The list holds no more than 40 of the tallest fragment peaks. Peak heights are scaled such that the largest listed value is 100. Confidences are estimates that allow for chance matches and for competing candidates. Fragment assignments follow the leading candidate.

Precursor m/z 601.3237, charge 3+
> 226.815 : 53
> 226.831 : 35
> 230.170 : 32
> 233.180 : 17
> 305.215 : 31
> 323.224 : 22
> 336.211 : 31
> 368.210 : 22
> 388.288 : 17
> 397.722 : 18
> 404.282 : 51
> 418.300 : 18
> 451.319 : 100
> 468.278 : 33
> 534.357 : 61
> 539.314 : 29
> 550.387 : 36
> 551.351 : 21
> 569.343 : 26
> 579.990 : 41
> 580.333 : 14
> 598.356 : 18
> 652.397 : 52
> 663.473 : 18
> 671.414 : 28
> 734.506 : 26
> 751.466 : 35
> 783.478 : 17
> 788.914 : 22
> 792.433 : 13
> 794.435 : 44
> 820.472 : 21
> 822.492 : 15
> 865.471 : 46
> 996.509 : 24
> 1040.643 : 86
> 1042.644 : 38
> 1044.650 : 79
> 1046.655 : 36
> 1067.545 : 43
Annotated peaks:
mz,ion
305.22,tag ion
336.21,y3-CH4SO²⁺
368.21,y3²⁺
404.28,b1
451.32,y1
534.36,y2-CH4SO
551.35,b2
579.99,parent-CH4SO³⁺
598.36,y2
671.41,y3-CH4SO
794.44,b4
865.47,b5
996.51,b6
1067.55,b7
Leading candidate: [TMTpro]-VFQDAMAHM[Oxidation]K[TMTpro] (99%)
PTMs: a TMTpro tag on the N-terminus, oxidation on M9 and a TMTpro tag on K10
Elemental formula: C67[13C]14H130N16[15N]4O21S2
Theoretical neutral mass: 1800.9512 Da
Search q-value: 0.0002
Protein: Phosphate-specific transport system accessory protein PhoU (phoU, Q6MP49)
Residues: 166-175
Measured neutral mass: 1800.949 Da
Order not fixed by the main ion series: Q3-D4

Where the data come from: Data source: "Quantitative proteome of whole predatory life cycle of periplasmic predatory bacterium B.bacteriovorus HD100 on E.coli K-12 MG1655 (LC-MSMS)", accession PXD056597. The sample is from Bdellovibrio bacteriovorus HD100. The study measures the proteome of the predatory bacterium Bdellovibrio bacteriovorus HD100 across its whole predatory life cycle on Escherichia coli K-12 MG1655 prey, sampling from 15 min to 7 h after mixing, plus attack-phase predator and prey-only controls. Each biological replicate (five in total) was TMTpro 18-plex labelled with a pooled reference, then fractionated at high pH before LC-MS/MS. Sample details: strain: HD100 and K-12 MG1655; material: cell pellet; genotype: wild type; medium: Ca/HEPES buffer. The digestion used trypsin. Which instrument? Orbitrap Fusion Lumos.